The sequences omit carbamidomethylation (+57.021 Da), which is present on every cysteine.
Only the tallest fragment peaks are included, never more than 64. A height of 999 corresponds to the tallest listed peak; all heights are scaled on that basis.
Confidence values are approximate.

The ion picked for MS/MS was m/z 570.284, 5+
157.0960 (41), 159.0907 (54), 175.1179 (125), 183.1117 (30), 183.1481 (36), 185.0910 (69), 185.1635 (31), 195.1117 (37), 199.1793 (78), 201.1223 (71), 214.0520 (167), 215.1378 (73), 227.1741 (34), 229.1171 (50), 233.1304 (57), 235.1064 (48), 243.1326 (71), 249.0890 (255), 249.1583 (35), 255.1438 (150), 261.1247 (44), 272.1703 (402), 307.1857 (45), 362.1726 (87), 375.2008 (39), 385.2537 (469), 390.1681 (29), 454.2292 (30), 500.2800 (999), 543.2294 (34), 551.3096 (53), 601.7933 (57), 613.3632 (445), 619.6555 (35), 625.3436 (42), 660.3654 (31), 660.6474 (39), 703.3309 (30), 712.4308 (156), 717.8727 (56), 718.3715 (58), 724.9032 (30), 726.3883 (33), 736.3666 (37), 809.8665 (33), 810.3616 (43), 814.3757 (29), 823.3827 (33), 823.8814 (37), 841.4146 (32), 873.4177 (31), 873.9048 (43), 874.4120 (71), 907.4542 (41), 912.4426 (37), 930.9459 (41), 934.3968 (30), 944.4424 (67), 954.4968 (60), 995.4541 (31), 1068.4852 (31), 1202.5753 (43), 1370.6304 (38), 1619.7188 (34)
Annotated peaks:
m/z 175.1179: y1 +R
m/z 272.1703: y2 +P
m/z 385.2537: y3 +I
m/z 500.2800: y4 +D
m/z 613.3632: y5 +L
m/z 307.1857: y5++
m/z 712.4308: y6 +V
m/z 249.0890: b2 +TM[Oxidation]
m/z 362.1726: b3 +L
m/z 736.3666: b6 +FNI
m/z 873.4177: b7 +H
m/z 1202.5753: b10 +TLD
m/z 601.7933: b10++
m/z 809.8665: b13++ +WDD
m/z 873.9048: b14++ +K
m/z 1068.4852: b17++ +M[Oxidation]LE
m/z 255.1438: y2-NH3
m/z 185.0910: b2-CH4SO
m/z 995.4541: b16-NH3++
m/z 201.1223: int(LD-CO)
m/z 215.1378: int(TL)
m/z 229.1171: int(LD)
m/z 233.1304: int(M[Oxidation]L-CO)
m/z 243.1326: int(LE)
m/z 261.1247: int(M[Oxidation]L)
m/z 375.2008: int(LFN)
m/z 390.1681: int(M[Oxidation]LE)
m/z 159.0907: imm(W)
m/z 810.3616: b13++ M+1
m/z 874.4120: b14++ M+1
Putative IDs:
* TM[Oxidation]LFNIHTLDWDDKM[Oxidation]LEVLDIPR - 0.99
Mods: oxidation on M2 and oxidation on M15
Chemical formula: C127H199N31O39S2
Monoisotopic mass: 2846.3983 Da
Share of listed intensity explained: 73%
Bonds covered: 13 of 22
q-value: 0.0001
Neutral mass: 2846.384 Da
Residues the ladder does not order: T1-M2, F4-I6, T8-D10, W11-D13, M15-E17

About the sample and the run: The enzyme used for digestion was trypsin. Acquired on Orbitrap Fusion Lumos with HCD.